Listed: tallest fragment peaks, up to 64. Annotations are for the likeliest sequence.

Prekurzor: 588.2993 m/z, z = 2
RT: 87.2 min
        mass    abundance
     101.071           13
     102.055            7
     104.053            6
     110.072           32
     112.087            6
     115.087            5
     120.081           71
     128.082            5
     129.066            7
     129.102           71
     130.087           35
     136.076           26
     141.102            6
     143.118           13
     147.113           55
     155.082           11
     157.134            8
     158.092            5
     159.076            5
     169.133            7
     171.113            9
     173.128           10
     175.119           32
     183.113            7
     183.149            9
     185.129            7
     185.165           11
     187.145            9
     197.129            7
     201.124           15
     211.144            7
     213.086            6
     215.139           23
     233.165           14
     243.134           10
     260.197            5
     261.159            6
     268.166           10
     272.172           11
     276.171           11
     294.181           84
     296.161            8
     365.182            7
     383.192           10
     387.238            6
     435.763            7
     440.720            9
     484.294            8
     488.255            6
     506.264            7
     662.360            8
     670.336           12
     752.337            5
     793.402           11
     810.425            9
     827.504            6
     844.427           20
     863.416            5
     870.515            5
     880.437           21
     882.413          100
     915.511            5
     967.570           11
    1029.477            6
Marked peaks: 147.11 y1, 294.18 y2, 506.26 y4, 662.36 y5, 793.40 y6, 880.44 y7, 440.72 y7++, 296.16 b3, 383.19 b4, 670.34 b6, 882.41 b8, 1029.48 b9, 129.10 y1-H2O, 130.09 y1-NH3, 276.17 y2-H2O, 488.26 y4-H2O, 863.42 y7-NH3, 365.18 b4-H2O, 155.08 a2, 268.17 a3, 157.13 int(AI-CO), 173.13 int(IS-CO), 183.11 int(IS-H2O), 185.13 int(AI), 201.12 int(IS), 213.09 int(PD), 101.07 imm Q, 104.05 imm M, 112.09 imm R-NH3, 120.08 imm F
Plausible peptides: {"(-17.03)-QAISMRPDFK": "firm"}
Modifications: cyclisation to pyroglutamate on the N-terminus
Source protein: Protein O-mannosyl-transferase TMTC3 (TMTC3, Q6ZXV5)
Precursor neutral mass: 1174.584 Da
Order taken from the database: Q1-I3, P7-D8

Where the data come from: This sample is of Homo sapiens origin. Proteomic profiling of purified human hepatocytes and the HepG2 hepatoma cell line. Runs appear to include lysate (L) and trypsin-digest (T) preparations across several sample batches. Protease: trypsin. Fragmentation = HCD.